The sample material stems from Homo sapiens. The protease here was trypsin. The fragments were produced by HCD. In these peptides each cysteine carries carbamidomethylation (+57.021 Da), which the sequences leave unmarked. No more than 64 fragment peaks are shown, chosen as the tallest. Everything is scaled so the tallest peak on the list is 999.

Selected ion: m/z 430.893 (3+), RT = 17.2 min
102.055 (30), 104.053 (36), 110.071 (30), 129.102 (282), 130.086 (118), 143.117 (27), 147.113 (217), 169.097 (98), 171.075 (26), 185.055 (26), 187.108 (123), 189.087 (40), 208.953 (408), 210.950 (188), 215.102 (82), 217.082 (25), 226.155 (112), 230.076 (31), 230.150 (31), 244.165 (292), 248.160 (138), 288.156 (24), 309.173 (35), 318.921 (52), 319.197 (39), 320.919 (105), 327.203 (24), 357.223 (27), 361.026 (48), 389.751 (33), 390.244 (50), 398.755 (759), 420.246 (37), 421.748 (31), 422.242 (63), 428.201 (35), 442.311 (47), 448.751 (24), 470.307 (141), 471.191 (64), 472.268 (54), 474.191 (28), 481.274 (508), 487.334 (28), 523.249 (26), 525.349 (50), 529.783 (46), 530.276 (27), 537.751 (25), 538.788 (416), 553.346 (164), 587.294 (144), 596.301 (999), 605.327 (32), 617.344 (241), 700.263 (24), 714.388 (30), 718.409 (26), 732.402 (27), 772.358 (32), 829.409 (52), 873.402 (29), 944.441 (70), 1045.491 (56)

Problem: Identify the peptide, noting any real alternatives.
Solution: VDDSRIGQTATK
Confidence: near certain
Runners-up: none close

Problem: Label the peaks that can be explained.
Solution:
- y1, 147.11
- y2, 248.16
- y3, 319.20
- y4, 420.25
- y6, 605.33
- y7, 718.41
- y9^2+, 481.27
- y10^2+, 538.79
- y11^2+, 596.30
- b2, 215.10
- y1-H2O, 129.10
- y1-NH3, 130.09
- y2-H2O, 230.15
- y9-H2O^2+, 472.27
- y10-H2O^2+, 529.78
- y10-NH3^2+, 530.28
- y11-H2O^2+, 587.29
- a2, 187.11
- internal SRI, 357.22
- internal DDSR, 474.19

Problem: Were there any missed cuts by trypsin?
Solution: Yes, 1; the enzyme did not cut after R5.

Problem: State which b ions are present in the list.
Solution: b2.

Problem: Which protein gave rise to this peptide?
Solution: Protein kinase C epsilon type (PRKCE, Q02156), residues 46 to 57.